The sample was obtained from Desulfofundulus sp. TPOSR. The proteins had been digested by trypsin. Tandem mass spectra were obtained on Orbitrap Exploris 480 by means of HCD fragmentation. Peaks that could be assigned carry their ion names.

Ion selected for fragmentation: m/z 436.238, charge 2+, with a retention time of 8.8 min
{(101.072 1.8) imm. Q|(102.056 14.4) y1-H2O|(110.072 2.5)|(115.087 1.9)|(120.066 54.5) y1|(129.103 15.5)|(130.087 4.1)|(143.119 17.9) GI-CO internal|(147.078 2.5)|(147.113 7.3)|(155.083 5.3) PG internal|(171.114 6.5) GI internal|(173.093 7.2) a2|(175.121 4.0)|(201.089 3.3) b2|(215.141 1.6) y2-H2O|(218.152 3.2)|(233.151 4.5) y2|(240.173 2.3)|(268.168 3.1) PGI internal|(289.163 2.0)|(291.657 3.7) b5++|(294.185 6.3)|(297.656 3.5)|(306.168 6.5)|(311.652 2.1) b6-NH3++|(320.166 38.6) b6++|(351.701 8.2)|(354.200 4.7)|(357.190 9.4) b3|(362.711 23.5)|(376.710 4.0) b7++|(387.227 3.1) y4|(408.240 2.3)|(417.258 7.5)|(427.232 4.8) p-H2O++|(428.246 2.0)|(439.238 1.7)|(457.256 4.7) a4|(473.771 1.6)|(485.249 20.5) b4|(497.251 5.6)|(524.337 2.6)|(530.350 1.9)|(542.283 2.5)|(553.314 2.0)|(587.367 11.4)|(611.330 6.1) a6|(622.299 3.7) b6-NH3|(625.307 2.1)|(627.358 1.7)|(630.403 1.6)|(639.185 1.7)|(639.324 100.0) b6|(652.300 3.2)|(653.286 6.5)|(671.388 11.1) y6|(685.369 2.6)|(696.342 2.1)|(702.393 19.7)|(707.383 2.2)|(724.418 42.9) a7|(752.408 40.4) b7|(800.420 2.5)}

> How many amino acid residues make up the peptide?
8 amino acid residues.

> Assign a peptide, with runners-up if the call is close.
1. AERQPGIT, probability 0.99

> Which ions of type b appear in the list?
b2, b3, b4, b5, b6 and b7.

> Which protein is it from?
Small ribosomal subunit protein uS4 (rpsD, A0A1M6GAD1, Desulfofundulus thermosubterraneus), residues 81 to 88.